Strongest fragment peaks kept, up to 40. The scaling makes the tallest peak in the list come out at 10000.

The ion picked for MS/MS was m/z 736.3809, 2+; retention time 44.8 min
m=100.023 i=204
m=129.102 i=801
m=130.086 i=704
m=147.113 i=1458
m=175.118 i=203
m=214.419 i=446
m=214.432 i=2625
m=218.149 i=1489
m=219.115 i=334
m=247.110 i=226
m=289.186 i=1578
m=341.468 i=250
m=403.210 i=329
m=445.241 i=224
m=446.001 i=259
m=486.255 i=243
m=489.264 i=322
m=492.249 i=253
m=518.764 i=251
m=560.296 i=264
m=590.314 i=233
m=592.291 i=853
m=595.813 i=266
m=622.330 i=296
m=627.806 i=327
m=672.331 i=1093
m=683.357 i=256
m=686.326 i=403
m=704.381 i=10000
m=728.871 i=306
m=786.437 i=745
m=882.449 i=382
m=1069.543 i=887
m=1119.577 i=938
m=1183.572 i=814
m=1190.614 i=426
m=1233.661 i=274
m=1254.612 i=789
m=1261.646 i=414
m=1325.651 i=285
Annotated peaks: 147.113 -> y1 +K | 218.149 -> y2 +A | 289.186 -> y3 +A | 489.264 -> y5 +AE | 590.314 -> y6 +T | 786.437 -> y8 +PV | 1069.543 -> y11 +PGE | 247.110 -> b2 +VM(+15.99) | 403.210 -> b3 +R | 686.326 -> b6 +PGE | 882.449 -> b8 +PV | 492.249 -> b9²⁺ +T | 1183.572 -> b11 +AE | 592.291 -> b11²⁺ | 1254.612 -> b12 +A | 627.806 -> b12²⁺ | 1325.651 -> b13 +A | 129.102 -> y1-H2O | 130.086 -> y1-NH3 | 622.330 -> b6-CH4SO | 518.764 -> b10-H2O²⁺ | 1119.577 -> b11-CH4SO | 1190.614 -> b12-CH4SO | 1261.646 -> b13-CH4SO | 219.115 -> a2 | 704.381 -> precursor-CH4SO²⁺
Peptide: VM(+15.99)RPGEPVTAEAAK - 99%
PTMs: oxidation on M2
Molecular formula: C62H106N18O21S
Calculated monoisotopic mass: 1470.7501 Da
Explained intensity: 79%
Cleavages seen: 8 of 13

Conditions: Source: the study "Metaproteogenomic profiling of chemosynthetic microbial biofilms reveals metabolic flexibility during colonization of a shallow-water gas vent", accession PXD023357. Conditions of this sample: organism: microbial mat metagenome (Epsilon- and Gammaproteobacteria); material: filamentous microbial biofilm; setting: shallow-water marine gas vent, about 3 m depth; extract: total protein, Laemmli buffer and urea, in-gel trypsin digest; method: label-free nanoLC-MS/MS, C18, Q Exactive HF, data-dependent acquisition. Digestion protease: trypsin.